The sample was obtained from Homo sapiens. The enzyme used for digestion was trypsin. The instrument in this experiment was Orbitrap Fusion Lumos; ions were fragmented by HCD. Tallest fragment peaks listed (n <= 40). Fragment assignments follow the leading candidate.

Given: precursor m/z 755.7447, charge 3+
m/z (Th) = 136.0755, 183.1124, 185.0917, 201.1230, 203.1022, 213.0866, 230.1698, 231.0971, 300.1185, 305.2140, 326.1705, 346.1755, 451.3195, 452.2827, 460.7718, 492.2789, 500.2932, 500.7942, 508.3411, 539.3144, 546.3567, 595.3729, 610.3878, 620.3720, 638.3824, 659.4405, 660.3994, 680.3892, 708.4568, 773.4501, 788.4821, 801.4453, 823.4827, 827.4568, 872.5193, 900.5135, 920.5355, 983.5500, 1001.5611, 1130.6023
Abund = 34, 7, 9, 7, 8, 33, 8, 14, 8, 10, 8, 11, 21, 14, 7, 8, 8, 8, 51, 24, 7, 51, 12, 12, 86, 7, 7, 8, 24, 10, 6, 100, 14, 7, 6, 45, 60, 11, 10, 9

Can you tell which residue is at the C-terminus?
K, that is, lysine.

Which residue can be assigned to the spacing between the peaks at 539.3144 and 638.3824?
For a gap of 99.0680, the match is valine (V), with residue mass 99.0684.

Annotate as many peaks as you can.
136.08 [imm Y]; 183.11 [internal VT-18]; 185.09 [internal PD-28]; 201.12 [internal VT]; 203.10 [internal TE-28]; 213.09 [internal PD]; 231.10 [internal TE]; 305.21 [cleaved tag]; 326.17 [internal PDL]; 451.32 [y1]; 452.28 [b1]; 460.77 [y6^2+]; 508.34 [y2]; 539.31 [b2]; 595.37 [y3]; 610.39 [a3]; 620.37 [b3-18]; 638.38 [b3]; 708.46 [y4]; 773.45 [a4]; 801.45 [b4]; 823.48 [y5]; 872.52 [a5]; 900.51 [b5]; 920.54 [y6]; 983.55 [b6-18]; 1001.56 [b6]; 1130.60 [b7]

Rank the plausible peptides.
1. (tmtpro)-FSVYVTESQPDLSGK(tmtpro) (99%)